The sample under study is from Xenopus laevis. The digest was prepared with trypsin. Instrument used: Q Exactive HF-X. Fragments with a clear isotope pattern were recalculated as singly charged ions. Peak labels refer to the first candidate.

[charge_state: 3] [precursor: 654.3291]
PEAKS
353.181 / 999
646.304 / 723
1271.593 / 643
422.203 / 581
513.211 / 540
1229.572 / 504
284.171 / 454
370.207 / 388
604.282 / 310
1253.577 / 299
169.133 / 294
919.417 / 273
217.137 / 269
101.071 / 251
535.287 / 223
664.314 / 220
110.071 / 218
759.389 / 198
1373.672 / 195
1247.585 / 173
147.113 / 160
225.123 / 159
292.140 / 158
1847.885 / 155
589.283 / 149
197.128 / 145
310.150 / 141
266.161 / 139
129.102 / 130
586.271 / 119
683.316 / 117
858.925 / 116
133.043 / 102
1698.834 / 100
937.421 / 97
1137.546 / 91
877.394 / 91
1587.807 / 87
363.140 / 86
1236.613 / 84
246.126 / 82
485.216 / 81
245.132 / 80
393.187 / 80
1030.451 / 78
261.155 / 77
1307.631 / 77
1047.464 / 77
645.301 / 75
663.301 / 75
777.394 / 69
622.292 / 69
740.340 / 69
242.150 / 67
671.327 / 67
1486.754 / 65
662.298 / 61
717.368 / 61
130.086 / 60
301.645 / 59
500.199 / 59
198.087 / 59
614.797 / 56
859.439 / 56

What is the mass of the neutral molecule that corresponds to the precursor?
In daltons, 1959.965, from (m/z − 1.00728) × 3.

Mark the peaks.
imm H	110.071
y1-H2O	129.102
y1-NH3	130.086
imm C(cam)	133.043
y1	147.113
a2	217.137
b2	245.132
y2	261.155
y5	671.327
y14++	858.925
y9	1137.546
y10	1236.613
y11	1373.672
y12	1486.754
y13	1587.807
y14-H2O	1698.834
y15	1847.885

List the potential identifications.
#1 LMETLHVESLHC[Carbamidomethyl]LHNK: 98%

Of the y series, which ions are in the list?
y1, y2, y5, y9, y10, y11, y12, y13, y14 and y15.

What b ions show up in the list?
b2.

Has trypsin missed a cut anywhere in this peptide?
Zero missed sites.